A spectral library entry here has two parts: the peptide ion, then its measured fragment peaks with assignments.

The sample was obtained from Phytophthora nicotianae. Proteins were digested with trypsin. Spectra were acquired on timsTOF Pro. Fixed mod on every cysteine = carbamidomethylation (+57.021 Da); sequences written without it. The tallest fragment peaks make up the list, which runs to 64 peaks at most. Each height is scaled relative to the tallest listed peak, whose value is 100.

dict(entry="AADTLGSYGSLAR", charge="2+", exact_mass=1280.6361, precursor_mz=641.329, data=[(227.178, 1), (312.156, 2), (331.159, 2), (341.147, 5, "b4-18"), (349.182, 2), (359.155, 6, "b4"), (383.198, 2), (426.241, 6), (436.214, 2), (444.243, 5), (446.276, 2, "y4"), (454.234, 5, "b5-18"), (471.275, 2), (472.252, 2, "b5"), (474.220, 3), (493.226, 3), (503.294, 14, "y5"), (511.248, 2, "b6-18"), (520.749, 2), (554.311, 2), (579.300, 1), (585.307, 4), (589.288, 3), (598.291, 2, "b7-18"), (600.869, 1), (616.310, 3, "b7"), (619.303, 2), (623.366, 3), (623.806, 3), (625.324, 2), (631.806, 2), (656.392, 2), (666.359, 10, "y6"), (700.330, 2), (724.339, 2), (753.396, 24, "y7"), (780.387, 2), (792.374, 2), (793.369, 7), (796.442, 2), (803.341, 2), (810.414, 100, "y8"), (850.401, 1), (863.431, 2), (866.454, 3), (905.428, 2), (923.506, 28, "y9"), (923.926, 2), (928.438, 3), (966.448, 2), (985.449, 4), (1006.538, 3, "y10-18"), (1020.481, 4), (1024.556, 8, "y10"), (1039.485, 2), (1056.487, 13), (1057.538, 2), (1066.514, 4), (1078.500, 3), (1119.566, 2), (1139.580, 5, "y11"), (1219.628, 5), (1263.644, 34), (1282.641, 45)])
Probability: 99%

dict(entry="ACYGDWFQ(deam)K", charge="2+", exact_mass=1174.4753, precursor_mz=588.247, data=[(215.056, 1), (232.076, 2, "b2"), (296.111, 2), (359.186, 1), (423.230, 3, "y3"), (468.755, 1), (494.209, 2), (543.723, 2, "y8-18(2+)"), (552.233, 2), (603.308, 2), (607.240, 2), (609.303, 11, "y4"), (625.265, 1), (637.218, 1), (669.261, 3), (674.373, 2), (724.330, 6, "y5"), (752.314, 1), (754.276, 2), (760.426, 2), (770.350, 1), (780.380, 1), (781.354, 65, "y6"), (798.312, 2), (810.278, 1), (874.324, 1), (890.389, 1), (901.345, 1), (927.411, 1), (943.434, 3), (944.418, 100, "y7"), (1104.460, 29, "y8"), (1104.990, 1), (1111.442, 2), (1131.555, 1), (1175.504, 9), (1177.598, 2), (1413.608, 2), (1563.916, 1), (1891.027, 2)])
Probability: 98%

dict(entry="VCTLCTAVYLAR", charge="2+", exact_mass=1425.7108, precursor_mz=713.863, data=[(260.109, 5, "b2"), (262.105, 2), (321.161, 2), (343.138, 3, "b3-18"), (357.172, 2), (359.236, 4, "y3"), (361.156, 7, "b3"), (375.169, 4, "CTL internal"), (446.239, 3), (456.232, 5, "b4-18"), (474.244, 6, "b4"), (477.213, 4), (503.233, 3), (511.272, 2), (522.307, 18, "y4"), (529.249, 2), (553.307, 2), (575.815, 2), (577.247, 2), (580.264, 2), (591.271, 2), (598.271, 2), (600.342, 3), (606.267, 3), (608.283, 2), (621.372, 24, "y5"), (625.375, 2), (629.288, 2), (634.271, 3, "b5"), (644.317, 3), (655.331, 2, "y11-18(2+)"), (659.352, 6), (680.348, 2), (689.279, 3), (692.410, 34, "y6"), (704.861, 13, "precursor-18(2+)"), (717.306, 2, "b6-18"), (736.293, 3), (775.445, 2, "y7-18"), (788.361, 2), (793.461, 41, "y7"), (806.349, 3, "b7"), (855.478, 2), (887.398, 5), (906.424, 3), (915.527, 2), (935.483, 3, "y8-18"), (953.497, 100, "y8"), (956.866, 2), (998.455, 2), (999.458, 2), (1066.575, 56, "y9"), (1071.575, 3), (1123.627, 3), (1149.599, 2, "y10-18"), (1167.622, 62, "y10"), (1218.634, 4), (1266.530, 8), (1327.656, 52, "y11"), (1392.677, 3), (1409.682, 26), (1412.576, 4), (1426.726, 82, "precursor"), (1428.735, 3)])
Probability: 99%